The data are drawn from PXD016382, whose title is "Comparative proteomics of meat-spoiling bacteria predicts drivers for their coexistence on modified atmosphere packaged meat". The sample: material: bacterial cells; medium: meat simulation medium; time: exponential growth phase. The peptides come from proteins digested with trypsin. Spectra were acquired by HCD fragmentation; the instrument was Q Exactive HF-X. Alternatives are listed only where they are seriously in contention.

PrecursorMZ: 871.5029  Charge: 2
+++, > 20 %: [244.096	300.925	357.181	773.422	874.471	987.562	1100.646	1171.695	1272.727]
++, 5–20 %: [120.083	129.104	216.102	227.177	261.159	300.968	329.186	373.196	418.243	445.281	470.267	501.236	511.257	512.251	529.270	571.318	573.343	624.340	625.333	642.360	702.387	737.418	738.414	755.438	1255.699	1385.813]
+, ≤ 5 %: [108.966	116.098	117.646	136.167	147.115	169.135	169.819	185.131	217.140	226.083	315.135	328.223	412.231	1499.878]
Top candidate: NELITALLTAEQALNK, probability 99%
Molecular formula: C76H132N20O26; Calculated monoisotopic mass: 1740.9622 Da; Intensity explained: 79%; Bonds covered: 13 of 15; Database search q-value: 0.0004
Marked peaks: 147.115 y1; 261.159 y2; 445.281 y4; 573.343 y5; 702.387 y6; 773.422 y7; 874.471 y8; 987.562 y9; 1100.646 y10; 1171.695 y11; 1272.727 y12; 1385.813 y13; 244.096 b2; 357.181 b3; 470.267 b4; 571.318 b5; 642.360 b6; 755.438 b7; 129.104 y1-H2O; 1255.699 y12-NH3; 226.083 b2-H2O; 624.340 b6-H2O; 625.333 b6-NH3; 737.418 b7-H2O; 738.414 b7-NH3; 216.102 a2; 329.186 a3; 185.131 internal AL; 227.177 internal LI